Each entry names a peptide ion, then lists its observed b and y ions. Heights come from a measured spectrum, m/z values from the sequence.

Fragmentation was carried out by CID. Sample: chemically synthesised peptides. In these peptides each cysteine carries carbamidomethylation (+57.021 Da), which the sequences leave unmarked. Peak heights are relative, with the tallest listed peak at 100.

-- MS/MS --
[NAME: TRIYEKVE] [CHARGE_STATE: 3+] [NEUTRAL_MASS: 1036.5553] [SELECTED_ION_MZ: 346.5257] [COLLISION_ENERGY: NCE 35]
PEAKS
129.58 6 b2^2,
148.06 6 y1,
186.12 6 b3^2,
247.13 2 y2,
252.64 2 y4^2,
258.16 37 b2,
267.66 17 b4^2,
332.18 31 b5^2,
334.17 75 y5^2,
371.24 62 b3,
375.22 35 y3,
390.71 27 y6^2,
445.76 23 b7^2,
468.76 13 y7^2,
504.27 100 y4,
534.30 10 b4,
667.33 19 y5

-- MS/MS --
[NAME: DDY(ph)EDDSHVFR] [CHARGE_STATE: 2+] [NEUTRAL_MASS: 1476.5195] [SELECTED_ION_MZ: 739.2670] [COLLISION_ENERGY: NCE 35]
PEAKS
231.06 2 b2,
322.19 46 y2,
323.18 4 y5^2,
380.69 1 y6^2,
421.26 37 y3,
438.20 5 y7^2,
474.09 28 b3,
502.73 2 y8^2,
558.31 38 y4,
603.13 21 b4,
624.24 100 y9^2,
645.35 59 y5,
652.21 1 b10^2,
681.75 57 y10^2,
718.16 20 b5,
760.37 46 y6,
833.19 16 b6,
875.40 55 y7,
920.22 9 b7,
1004.44 40 y8,
1057.28 25 b8,
1156.35 42 b9,
1247.47 5 y9,
1303.42 23 b10

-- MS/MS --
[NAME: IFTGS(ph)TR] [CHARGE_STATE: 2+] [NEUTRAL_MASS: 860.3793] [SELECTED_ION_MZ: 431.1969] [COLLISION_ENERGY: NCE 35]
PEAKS
175.12 2 y1,
261.16 42 b2,
276.17 4 y2,
301.12 1 y5^2,
362.21 8 b3,
374.65 6 y6^2,
419.23 1 b4,
443.16 1 y3,
500.19 9 y4,
601.23 100 y5,
748.30 6 y6

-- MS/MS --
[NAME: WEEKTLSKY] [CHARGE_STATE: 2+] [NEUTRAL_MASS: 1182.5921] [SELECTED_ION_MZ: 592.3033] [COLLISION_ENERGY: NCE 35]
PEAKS
182.08 8 y1,
287.14 3 b4^2,
310.18 6 y2,
316.13 19 b2,
394.20 1 b6^2,
397.21 7 y3,
434.74 4 y7^2,
437.72 1 b7^2,
445.17 11 b3,
499.26 4 y8^2,
501.77 98 b8^2,
510.29 28 y4,
573.27 10 b4,
611.34 9 y5,
674.31 3 b5,
739.43 26 y6,
787.40 8 b6,
868.48 100 y7,
874.43 15 b7,
997.52 9 y8,
1002.53 11 b8